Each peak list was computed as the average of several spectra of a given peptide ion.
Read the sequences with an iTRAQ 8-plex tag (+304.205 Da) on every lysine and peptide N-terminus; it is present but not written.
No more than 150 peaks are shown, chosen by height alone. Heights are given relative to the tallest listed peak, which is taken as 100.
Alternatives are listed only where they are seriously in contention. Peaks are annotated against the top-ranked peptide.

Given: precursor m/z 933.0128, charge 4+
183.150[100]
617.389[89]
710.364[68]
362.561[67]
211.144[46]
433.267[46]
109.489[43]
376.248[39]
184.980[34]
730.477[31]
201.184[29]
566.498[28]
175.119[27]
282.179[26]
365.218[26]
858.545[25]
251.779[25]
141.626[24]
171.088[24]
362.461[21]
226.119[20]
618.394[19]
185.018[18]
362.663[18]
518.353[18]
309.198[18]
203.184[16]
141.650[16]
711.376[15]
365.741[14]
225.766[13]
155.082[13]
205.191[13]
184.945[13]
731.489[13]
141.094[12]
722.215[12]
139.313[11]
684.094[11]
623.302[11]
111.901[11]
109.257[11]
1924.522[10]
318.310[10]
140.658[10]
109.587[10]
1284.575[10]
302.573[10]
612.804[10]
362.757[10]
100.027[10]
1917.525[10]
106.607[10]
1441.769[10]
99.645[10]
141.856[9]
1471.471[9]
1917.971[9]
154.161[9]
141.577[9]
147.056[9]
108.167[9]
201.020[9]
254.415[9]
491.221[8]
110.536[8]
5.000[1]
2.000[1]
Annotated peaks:
175.119	y1
710.364	y6
376.248	b1
433.267	b2
617.389	b4
730.477	b5
858.545	b6
518.353	a3
282.179	internal PIA
618.394	b4 isotope
711.376	y6 isotope
731.489	b5 isotope
Ranking: {"AGLALQPIATALFANSPFTEGKPN(deam)GFLSMR": "55%"}

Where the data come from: This one is from Arabidopsis thaliana. Frag. method: HCD.